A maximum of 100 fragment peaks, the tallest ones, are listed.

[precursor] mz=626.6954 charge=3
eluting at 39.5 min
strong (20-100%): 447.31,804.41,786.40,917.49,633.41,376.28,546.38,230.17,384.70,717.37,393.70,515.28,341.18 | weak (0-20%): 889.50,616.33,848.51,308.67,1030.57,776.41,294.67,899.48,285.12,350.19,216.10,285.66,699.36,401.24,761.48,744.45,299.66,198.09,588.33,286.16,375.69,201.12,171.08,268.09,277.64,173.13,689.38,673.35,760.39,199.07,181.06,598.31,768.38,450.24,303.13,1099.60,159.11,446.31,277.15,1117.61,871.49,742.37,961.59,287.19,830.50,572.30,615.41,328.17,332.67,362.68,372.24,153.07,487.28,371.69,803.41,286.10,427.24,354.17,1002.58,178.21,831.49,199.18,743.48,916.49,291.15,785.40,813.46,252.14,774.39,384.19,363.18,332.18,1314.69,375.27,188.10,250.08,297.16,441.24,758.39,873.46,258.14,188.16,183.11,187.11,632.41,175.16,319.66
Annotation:
- 376.28: y1 +K[+229.1629]
- 447.31: y2 +A
- 546.38: y3 +V
- 633.41: y4 +S
- 761.48: y5 +Q
- 848.51: y6 +S
- 961.59: y7 +L
- 287.19: b1 +[+229.1629]-G
- 401.24: b2 +N
- 515.28: b3 +N
- 616.33: b4 +T
- 717.37: b5 +T
- 804.41: b6 +S
- 917.49: b7 +L
- 1030.57: b8 +L
- 1117.61: b9 +S
- 744.45: y5-17
- 372.24: y5-18(2+)
- 830.50: y6-18
- 831.49: y6-17
- 598.31: b4-18
- 699.36: b5-18
- 786.40: b6-18
- 899.48: b7-18
- 1099.60: b9-18
- 1314.69: b11-18
- 487.28: a3
- 588.33: a4
- 689.38: a5
- 776.41: a6
- 889.50: a7
- 1002.58: a8
- 159.11: internal SV-28
- 173.13: internal SL-28
- 183.11: internal SL-18
- 187.11: internal SV
- 188.10: internal NT-28
- 198.09: internal NT-18
- 201.12: internal SL
- 216.10: internal NT
- 258.14: internal SVA
- 285.12: internal SQS-18
- 303.13: internal SQS
- 230.17: intact tag
Match: [+229.1629]-GNNTTSLLSQSVAK[+229.1629] [0.99]
Modifications: a TMT 6/10/11-plex tag on the N-terminus and a TMT 6/10/11-plex tag on K14
Calculated mass: 1877.0624 Da
Precursor error: +1.1 ppm
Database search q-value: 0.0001
Source protein: Cytochrome b-c1 complex subunit 2, mitochondrial (Uqcrc2, Q9DB77)
Taxon: Mus musculus
Measured neutral mass: 1877.064 Da

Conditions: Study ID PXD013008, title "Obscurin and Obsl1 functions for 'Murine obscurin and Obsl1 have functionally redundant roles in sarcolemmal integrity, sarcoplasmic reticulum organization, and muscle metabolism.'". Source organism: Mus musculus. Whole muscle lysed, acto-myosin removed by precipitation, trypsin digest, isobaric TMT labelling, pooled and fractionated by high pH reverse phase; nano UPLC C18 on Orbitrap with HCD and EThcD fragmentation. For digestion, trypsin was used. Fragmentation by HCD; spectra measured on LTQ Orbitrap Elite.